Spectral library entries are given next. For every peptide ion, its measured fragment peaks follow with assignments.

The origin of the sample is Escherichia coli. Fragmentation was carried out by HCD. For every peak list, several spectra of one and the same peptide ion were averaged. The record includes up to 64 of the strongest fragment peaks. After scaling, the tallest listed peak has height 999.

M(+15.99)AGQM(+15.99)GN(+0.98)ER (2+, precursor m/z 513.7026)
72.081	81	?
74.061	117	?
84.045	157	Imm-E-H2O
84.081	284	?
86.097	270	?
87.080	68	?
100.087	93	?
101.071	172	Imm-Q
102.055	80	Imm-E
110.072	244	?
112.087	67	Imm-R-NH3
127.087	195	?
129.102	418	?
130.086	96	?
136.076	116	?
136.087	49	?
141.102	58	?
147.113	138	?
155.081	67	b2-CH4SO
157.108	83	y1-H2O
166.061	96	?
175.119	237	y1
181.108	121	?
186.123	67	?
191.085	385	a2
192.076	124	?
209.103	412	?
219.080	252	b2
253.178	77	?
254.161	84	?
258.144	62	?
276.155	52	?
304.161	563	y2
322.187	56	?
369.187	174	?
401.218	49	?
413.172	52	?
418.660	66	?
419.191	51	y3
426.209	139	?
441.190	52	?
445.176	142	?
467.237	78	?
468.219	164	?
473.189	85	?
475.731	82	?
476.209	186	y4
481.700	68	prec-CH4SO^2+
483.230	118	?
485.246	999	?
489.592	59	?
489.924	54	?
495.231	297	?
496.226	65	?
511.257	52	?
517.299	52	?
559.245	61	y5-CH4SO
623.243	117	y5
665.355	55	?
703.362	113	?
744.325	155	y7-CH4SO
774.397	93	?
808.324	180	y7
879.359	64	y8
Reliability: firm, 99%

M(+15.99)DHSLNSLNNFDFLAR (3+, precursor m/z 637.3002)
136.076	563	?
147.113	380	?
169.133	115	?
173.129	105	?
175.119	360	y1
183.113	58	?
184.071	85	?
185.164	69	?
193.098	76	?
197.128	129	?
201.123	106	?
207.112	84	?
215.139	115	?
219.149	218	?
235.107	92	?
241.082	69	?
246.156	157	y2
247.144	999	?
249.123	64	?
253.155	177	?
260.142	143	?
278.153	987	?
281.149	169	?
293.114	212	?
315.205	87	?
333.182	79	?
359.240	119	y3
360.228	864	?
391.237	480	?
415.271	79	?
435.200	94	?
506.310	447	y4
538.308	118	?
621.336	416	y5
683.830	104	?
703.451	80	?
714.286	116	b6
768.407	156	y6
783.311	142	b7-H2O
801.321	211	b7
866.513	115	?
882.448	138	y7
979.467	161	y8-NH3
996.491	206	y8
Reliability: firm, 99%